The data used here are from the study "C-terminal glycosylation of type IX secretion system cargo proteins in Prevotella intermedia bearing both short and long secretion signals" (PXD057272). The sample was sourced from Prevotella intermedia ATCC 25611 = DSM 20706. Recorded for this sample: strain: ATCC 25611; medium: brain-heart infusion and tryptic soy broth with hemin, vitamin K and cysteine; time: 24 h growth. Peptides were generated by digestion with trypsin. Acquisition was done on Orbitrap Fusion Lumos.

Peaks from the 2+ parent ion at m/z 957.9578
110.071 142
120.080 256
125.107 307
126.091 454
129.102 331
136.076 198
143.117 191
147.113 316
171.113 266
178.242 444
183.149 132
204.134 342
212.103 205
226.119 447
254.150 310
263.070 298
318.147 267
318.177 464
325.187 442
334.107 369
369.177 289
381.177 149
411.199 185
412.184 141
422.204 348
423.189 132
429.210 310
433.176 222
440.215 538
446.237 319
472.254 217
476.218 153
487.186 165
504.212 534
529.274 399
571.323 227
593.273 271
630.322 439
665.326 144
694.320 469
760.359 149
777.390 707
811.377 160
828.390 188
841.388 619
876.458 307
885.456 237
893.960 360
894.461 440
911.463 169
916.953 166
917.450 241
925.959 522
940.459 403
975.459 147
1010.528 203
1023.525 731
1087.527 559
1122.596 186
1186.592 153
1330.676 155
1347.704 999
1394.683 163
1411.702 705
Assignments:
- 147.113: y1 +K
- 204.134: y2 +G
- 318.177: y3 +N
- 446.237: y4 +Q
- 593.273: y5 +M[Oxidation]
- 694.320: y6 +T
- 841.388: y7 +F
- 940.459: y8 +V
- 1087.527: y9 +F
- 1186.592: y10 +V
- 1411.702: y12 +PQ
- 318.147: b2 +K[Carboxymethyl]M
- 433.176: b3 +D
- 504.212: b4 +A
- 828.390: b7 +PQV
- 975.459: b8 +F
- 129.102: y1-18
- 429.210: y4-17
- 529.274: y5-64
- 630.322: y6-64
- 777.390: y7-64
- 876.458: y8-64
- 1023.525: y9-64
- 1122.596: y10-64
- 1347.704: y12-64
- 1394.683: y12-17
- 487.186: b4-17
- 476.218: a4
- 925.959: prec-64^2+
- 325.187: int(PQV)
- 412.184: int(DAPQ)
- 472.254: int(PQVF)
- 571.323: int(PQVFV)
- 120.080: immonium F
Call: K[Carboxymethyl]MDAPQVFVFTM[Oxidation]QNGK, tentative, 60% / other, tentative, 40%